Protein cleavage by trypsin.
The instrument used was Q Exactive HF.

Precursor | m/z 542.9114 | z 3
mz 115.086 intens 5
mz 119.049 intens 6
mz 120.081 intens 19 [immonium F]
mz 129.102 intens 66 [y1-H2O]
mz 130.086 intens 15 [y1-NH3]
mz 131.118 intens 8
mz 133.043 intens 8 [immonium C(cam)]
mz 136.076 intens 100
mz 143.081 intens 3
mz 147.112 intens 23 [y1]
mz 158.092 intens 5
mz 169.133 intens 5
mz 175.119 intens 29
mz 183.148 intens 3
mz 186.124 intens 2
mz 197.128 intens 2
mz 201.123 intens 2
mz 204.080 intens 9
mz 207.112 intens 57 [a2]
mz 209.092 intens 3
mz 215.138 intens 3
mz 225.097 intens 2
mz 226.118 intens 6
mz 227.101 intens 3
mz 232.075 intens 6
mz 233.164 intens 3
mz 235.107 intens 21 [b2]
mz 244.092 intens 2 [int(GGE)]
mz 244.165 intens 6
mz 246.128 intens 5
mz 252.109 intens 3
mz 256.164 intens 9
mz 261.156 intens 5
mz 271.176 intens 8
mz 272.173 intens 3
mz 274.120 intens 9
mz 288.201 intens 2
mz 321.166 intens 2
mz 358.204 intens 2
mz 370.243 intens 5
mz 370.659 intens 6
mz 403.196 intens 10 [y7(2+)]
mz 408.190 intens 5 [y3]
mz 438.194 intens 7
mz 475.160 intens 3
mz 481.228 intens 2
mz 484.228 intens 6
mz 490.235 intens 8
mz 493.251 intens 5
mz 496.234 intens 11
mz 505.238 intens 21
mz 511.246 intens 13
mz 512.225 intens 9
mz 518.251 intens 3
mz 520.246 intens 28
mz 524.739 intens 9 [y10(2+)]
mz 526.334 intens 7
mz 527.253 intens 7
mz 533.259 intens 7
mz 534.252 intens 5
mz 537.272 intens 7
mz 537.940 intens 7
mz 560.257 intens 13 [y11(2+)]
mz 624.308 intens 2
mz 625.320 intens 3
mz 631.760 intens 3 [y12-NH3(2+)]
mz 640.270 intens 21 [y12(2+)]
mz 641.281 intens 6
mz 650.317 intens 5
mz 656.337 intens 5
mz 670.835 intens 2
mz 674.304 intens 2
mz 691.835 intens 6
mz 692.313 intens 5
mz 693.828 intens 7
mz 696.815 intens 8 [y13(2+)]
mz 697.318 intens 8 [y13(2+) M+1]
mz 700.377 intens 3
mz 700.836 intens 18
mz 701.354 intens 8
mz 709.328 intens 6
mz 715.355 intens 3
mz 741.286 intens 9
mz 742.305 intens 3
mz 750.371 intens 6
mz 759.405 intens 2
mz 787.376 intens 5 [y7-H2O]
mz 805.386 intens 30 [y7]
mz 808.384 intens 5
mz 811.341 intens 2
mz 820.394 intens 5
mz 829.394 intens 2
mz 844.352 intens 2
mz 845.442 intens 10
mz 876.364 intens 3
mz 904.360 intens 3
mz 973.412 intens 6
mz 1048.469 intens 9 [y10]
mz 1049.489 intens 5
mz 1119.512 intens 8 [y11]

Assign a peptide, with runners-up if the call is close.
SFIC[+57.0215]AGGEPGKDTC[+57.0215]K
Certainty: very strong, 99%
Could also be: nothing close

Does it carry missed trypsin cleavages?
It contains 1, located after K11.

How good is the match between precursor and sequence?
Calculation gives m/z 542.9132, hence an error of -3.3 ppm.

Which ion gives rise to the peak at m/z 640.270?
What appears at m/z 640.270 is y12(2+), namely the last 12 residues (CAGGEPGKDTCK), charge 2+.